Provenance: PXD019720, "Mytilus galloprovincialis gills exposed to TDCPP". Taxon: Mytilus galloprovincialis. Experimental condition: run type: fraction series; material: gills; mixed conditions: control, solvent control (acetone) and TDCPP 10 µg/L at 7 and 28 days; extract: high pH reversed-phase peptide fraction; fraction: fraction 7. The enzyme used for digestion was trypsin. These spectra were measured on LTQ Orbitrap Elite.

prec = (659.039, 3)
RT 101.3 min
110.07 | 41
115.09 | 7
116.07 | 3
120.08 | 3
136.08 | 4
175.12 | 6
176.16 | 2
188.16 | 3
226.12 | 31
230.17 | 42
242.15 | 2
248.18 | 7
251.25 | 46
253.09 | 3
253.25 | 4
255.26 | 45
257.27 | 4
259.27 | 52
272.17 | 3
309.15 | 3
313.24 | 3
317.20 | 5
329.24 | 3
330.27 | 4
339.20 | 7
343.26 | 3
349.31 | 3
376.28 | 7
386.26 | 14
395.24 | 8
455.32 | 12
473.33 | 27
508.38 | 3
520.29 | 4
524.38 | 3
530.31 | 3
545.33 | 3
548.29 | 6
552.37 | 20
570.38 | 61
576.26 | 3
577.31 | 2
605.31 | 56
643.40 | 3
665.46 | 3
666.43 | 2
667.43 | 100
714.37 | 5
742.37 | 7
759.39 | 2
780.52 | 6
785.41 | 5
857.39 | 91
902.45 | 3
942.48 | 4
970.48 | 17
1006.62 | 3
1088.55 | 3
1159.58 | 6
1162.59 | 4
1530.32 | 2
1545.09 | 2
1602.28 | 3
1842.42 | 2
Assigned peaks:
116.07,y1
473.33,y2
570.38,y3
667.43,y4
780.52,y5
317.20,b1
548.29,b4
605.31,b5
742.37,b6
857.39,b7
970.48,b8
455.32,y2-18
552.37,y3-18
520.29,a4
577.31,a5
714.37,a6
942.48,a8
226.12,int(PQ)
242.15,int(QL)
253.09,int(HD)
339.20,int(LPQ)
665.46,int(LPPK(+229.16))
110.07,H immonium
230.17,tag ion
Candidate: (+229.16)-SSGSGHDLPQLPPK(+229.16)P
Conf.: very strong, 99%
Calculated monoisotopic mass: 1974.0940 Da; Cleavages seen: 11 of 14; Precursor neutral mass: 1974.095 Da; Stretches of unproven order: S2-S4, P9-Q10